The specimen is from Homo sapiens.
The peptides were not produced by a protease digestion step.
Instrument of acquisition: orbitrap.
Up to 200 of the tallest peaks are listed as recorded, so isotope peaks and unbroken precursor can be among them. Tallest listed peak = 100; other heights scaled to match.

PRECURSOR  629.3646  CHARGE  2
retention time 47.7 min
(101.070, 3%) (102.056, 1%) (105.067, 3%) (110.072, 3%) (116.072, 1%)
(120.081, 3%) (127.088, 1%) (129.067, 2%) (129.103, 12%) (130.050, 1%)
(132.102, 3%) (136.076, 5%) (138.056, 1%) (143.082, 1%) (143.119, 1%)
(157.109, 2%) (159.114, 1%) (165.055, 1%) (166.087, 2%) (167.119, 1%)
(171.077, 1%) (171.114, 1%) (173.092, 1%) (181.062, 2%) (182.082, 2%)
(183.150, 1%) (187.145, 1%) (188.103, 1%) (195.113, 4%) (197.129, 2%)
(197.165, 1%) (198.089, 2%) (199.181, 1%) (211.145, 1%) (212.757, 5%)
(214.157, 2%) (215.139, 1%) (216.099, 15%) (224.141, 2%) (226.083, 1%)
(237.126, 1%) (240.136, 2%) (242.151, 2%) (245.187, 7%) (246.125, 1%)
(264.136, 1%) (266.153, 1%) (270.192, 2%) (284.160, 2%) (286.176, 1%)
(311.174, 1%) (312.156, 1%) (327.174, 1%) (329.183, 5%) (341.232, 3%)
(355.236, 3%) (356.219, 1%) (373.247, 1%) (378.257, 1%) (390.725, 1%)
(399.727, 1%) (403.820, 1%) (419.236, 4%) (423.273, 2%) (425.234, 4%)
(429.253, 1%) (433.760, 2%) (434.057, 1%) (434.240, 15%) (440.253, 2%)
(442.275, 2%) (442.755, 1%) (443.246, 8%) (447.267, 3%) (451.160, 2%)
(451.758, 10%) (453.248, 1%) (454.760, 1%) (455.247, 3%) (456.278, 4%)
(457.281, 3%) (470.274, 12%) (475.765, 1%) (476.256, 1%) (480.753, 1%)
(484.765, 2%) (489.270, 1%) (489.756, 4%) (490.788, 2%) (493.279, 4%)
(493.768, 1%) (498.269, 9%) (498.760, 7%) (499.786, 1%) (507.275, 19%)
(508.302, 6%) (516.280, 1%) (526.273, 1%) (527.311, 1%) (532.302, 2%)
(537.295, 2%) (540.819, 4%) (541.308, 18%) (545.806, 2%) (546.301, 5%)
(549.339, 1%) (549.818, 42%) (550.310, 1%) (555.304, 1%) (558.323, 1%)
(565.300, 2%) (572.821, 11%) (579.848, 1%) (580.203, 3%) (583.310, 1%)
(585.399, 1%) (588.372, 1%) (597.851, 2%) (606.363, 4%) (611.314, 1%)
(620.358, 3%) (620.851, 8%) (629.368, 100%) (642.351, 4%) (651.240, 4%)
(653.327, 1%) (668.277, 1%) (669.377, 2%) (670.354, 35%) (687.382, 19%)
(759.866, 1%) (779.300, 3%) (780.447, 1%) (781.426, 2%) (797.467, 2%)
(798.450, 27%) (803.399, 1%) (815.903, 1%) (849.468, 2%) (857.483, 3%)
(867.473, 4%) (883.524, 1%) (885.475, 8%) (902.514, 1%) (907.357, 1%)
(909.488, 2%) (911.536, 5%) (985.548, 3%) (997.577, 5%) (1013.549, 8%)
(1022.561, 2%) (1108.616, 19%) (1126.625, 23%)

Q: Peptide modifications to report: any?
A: No, there is none to report.

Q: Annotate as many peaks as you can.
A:
y1 +I: 132.102
y2 +L: 245.187
y3 +Q: 373.247
y5 +KS: 588.372
b2 +RL: 270.192
b3 +A: 341.232
b4 +E: 470.274
b5 +A: 541.308
b6 +E: 670.354
b7 +K: 798.450
b7^2: 399.727
b8 +S: 885.475
b8^2: 443.246
b9 +Q: 1013.549
b9^2: 507.275
b10 +L: 1126.625
y3-H2O: 355.236
y3-NH3: 356.219
y4-H2O: 442.275
y5-NH3^2: 286.176
b4-NH3: 453.248
b6-NH3: 653.327
b7-H2O: 780.447
b7-NH3: 781.426
b7-H2O^2: 390.725
b8-H2O: 867.473
b8-H2O^2: 434.240
b9-H2O^2: 498.269
b9-NH3^2: 498.760
b10-H2O: 1108.616
b10-NH3^2: 555.304
a8: 857.483
a9: 985.548
precursor-H2O^2: 620.358
precursor-NH3^2: 620.851
precursor^2: 629.368
SQ-CO internal: 188.103
SQ-H2O internal: 198.089
QL-CO internal: 214.157
SQ internal: 216.099
QL internal: 242.151
AEK-H2O internal: 311.174
AEK internal: 329.183
KSQL internal: 457.281
imm(Q): 101.070
imm(E): 102.056

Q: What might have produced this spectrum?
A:
1. RLAEAEKSQLI	very strong, 99%

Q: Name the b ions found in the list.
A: b2, b3, b4, b5, b6, b7, b8, b9 and b10.